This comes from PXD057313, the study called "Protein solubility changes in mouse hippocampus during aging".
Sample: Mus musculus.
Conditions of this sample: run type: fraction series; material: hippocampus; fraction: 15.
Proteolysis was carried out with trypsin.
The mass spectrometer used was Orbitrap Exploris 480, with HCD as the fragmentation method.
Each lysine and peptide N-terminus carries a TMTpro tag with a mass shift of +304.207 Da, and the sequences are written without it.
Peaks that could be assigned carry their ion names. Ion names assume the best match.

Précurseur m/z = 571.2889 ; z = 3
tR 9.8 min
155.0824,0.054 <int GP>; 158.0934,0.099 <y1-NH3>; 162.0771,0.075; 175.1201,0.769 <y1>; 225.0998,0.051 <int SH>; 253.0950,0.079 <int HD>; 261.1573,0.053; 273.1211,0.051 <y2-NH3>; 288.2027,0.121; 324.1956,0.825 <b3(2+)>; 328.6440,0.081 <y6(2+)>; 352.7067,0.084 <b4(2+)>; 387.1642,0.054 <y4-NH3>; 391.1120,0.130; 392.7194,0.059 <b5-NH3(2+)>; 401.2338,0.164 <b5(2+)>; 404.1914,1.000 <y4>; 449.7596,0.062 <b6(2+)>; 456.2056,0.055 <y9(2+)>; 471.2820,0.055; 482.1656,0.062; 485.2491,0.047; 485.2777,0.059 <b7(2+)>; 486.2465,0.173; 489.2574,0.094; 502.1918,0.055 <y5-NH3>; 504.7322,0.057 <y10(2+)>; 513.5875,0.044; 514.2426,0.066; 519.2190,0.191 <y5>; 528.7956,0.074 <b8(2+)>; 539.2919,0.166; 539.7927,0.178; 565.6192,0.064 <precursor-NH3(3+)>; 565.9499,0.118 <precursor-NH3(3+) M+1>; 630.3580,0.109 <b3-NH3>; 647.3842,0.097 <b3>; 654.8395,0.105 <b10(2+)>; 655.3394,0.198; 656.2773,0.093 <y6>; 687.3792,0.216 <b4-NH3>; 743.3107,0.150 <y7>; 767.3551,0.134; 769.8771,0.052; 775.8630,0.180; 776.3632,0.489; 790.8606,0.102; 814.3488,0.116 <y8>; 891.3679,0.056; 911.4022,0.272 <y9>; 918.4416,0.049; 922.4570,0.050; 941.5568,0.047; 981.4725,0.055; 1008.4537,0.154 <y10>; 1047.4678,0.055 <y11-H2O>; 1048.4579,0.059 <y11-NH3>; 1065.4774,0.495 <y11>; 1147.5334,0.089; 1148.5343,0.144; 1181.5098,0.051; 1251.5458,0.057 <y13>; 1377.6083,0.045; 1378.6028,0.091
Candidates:
1. RADGPPASHDGGDR (99%)
Modified residues: only the fixed ones; Calculated mass: 1710.8358 Da; Bond coverage: 10 of 13; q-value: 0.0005; Protein: TBC1 domain family member 10B (Tbc1d10b, Q8BHL3); Protein positions: 774-787; Neutral mass: 1710.845 Da